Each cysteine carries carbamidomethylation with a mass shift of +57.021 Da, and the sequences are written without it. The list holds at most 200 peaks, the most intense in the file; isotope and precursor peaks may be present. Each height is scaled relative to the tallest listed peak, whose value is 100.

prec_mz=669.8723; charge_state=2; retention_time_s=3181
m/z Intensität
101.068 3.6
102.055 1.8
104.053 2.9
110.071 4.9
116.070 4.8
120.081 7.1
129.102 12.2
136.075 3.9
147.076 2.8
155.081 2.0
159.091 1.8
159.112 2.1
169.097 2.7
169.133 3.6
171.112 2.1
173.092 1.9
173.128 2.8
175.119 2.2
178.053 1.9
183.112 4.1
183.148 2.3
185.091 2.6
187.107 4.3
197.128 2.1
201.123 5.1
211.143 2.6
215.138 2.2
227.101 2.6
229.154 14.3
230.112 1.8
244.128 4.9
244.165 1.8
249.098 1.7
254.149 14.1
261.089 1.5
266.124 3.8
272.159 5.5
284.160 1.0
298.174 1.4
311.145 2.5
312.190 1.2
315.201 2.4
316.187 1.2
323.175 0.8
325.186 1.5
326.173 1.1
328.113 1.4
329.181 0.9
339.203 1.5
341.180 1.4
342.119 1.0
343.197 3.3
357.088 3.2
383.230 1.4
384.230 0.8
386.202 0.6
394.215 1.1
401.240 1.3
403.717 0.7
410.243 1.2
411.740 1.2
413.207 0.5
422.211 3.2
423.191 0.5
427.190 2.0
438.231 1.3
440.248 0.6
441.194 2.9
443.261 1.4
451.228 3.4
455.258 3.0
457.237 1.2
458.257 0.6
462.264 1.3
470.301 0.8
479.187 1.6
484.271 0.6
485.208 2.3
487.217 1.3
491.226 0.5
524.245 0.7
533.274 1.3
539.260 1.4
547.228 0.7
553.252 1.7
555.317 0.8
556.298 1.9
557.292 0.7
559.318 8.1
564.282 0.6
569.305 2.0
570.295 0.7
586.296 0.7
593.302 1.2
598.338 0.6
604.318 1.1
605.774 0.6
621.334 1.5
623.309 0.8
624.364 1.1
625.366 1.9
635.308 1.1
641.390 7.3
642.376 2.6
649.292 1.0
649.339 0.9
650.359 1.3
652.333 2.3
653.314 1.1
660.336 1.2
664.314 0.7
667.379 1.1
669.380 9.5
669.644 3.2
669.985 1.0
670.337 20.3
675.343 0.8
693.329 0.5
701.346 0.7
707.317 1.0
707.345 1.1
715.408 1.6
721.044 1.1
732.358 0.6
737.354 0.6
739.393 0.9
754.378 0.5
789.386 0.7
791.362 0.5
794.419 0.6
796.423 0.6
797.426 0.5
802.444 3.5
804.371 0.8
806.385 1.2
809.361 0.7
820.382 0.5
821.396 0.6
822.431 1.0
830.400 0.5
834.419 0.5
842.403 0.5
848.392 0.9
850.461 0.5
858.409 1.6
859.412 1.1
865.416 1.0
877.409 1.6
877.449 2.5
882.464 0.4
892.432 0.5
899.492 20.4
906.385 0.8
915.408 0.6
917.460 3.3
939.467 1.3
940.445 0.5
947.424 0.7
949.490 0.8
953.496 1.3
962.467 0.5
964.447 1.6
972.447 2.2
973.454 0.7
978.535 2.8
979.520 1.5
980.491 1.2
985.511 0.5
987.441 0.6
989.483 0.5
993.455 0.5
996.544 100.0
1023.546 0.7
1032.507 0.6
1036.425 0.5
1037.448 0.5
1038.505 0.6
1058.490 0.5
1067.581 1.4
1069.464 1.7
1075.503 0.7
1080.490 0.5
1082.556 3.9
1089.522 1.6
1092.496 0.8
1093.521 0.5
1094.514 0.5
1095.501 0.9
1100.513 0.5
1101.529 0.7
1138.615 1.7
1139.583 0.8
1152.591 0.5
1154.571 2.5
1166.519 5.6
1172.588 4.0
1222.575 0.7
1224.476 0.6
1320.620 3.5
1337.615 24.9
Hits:
#1 VTAAPPSGVPSSIR (confidence 99%)
Modifications: none
Chemical formula: C58H99N17O19
Error: -0.2 ppm
Intensity explained: 40%
Cleavages seen: 9 of 13
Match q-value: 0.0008
Taxon: Mus musculus
Residues whose order the peaks leave open: V1-T2, G8-V9, S11-I13
Fragment matches:
155.08 internal TA-H2O
169.10 internal AP
169.13 internal VP-CO
173.09 internal TA
173.13 a2
175.12 y1
183.11 b2-H2O
185.09 internal PS
197.13 internal VP
201.12 b2
244.13 internal TAA
244.17 a3
254.15 b3-H2O
272.16 b3
284.16 internal VPS
315.20 a4
325.19 b4-H2O
341.18 internal TAAP
343.20 b4
438.23 internal PPSGV
440.25 b5
462.26 y4
559.32 y5
715.41 y7
802.44 y8
882.46 y9-NH3
899.49 y9
978.54 y10-H2O
979.52 y10-NH3
996.54 y10
1067.58 y11
1138.62 y12

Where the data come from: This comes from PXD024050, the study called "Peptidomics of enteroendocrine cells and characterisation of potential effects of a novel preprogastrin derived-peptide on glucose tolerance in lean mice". The sample originates from Mus musculus. The workflow contained no protease digestion step. Analysis was carried out on Q Exactive.